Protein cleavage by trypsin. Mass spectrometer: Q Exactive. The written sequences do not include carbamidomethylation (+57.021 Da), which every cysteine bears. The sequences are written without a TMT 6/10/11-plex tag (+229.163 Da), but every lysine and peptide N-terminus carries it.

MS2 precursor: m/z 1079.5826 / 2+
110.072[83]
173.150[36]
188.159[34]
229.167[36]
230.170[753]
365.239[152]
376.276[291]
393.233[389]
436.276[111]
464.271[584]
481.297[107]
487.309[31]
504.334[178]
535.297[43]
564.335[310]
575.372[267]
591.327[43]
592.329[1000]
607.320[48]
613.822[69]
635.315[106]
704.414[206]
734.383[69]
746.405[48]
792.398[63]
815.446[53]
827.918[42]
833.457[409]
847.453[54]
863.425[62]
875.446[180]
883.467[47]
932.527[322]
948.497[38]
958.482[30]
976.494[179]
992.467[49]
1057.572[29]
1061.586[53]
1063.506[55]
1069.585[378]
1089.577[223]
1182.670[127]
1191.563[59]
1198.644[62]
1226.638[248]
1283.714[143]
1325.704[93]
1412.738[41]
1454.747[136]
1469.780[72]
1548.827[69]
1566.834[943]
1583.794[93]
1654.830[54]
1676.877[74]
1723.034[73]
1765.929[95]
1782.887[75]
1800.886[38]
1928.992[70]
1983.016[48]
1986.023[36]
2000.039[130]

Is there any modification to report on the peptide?
No, nothing to report.

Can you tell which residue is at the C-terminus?
Lysine, written K.

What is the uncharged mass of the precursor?
Using (m/z − 1.00728) × 2, the mass is 2157.151 Da.

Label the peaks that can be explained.
592.329 → b_3
1566.834 → y_12
230.170 → whole tag
464.271 → b_2
833.457 → y_5
393.233 → b_1
1069.585 → y_7
932.527 → y_6
564.335 → a_3
376.276 → y_1
575.372 → y_3
1226.638 → b_9
1089.577 → b_8
704.414 → y_4
875.446 → b_6
976.494 → b_7
504.334 → y_2
365.239 → a_1
1283.714 → y_9
1454.747 → b_11
1182.670 → y_8
436.276 → a_2
635.315 → internal PGETLH
1765.929 → y_14
1583.794 → b_12
1325.704 → b_10
110.072 → imm(H)
1782.887 → b_14
1676.877 → y_13-H2O
1469.780 → y_11
1548.827 → y_12-H2O
613.822 → b_9 2+
792.398 → b_12 2+
1198.644 → a_9
847.453 → a_6
1654.830 → b_13
815.446 → y_5-H2O
1061.586 → a_8
746.405 → b_5
883.467 → y_14 2+
535.297 → y_7 2+
827.918 → b_13 2+
948.497 → a_7
487.309 → y_2-NH3
958.482 → b_7-H2O

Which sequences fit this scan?
YAQPGETLHVEEAQK (firm)

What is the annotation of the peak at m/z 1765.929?
The peak at m/z 1765.929 is the ion y_14, which here means the last 14 residues (AQPGETLHVEEAQK), charge 1+.

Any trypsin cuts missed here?
No missed sites.

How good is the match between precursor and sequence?
Theory gives m/z 1079.5809; the error is then +1.6 ppm.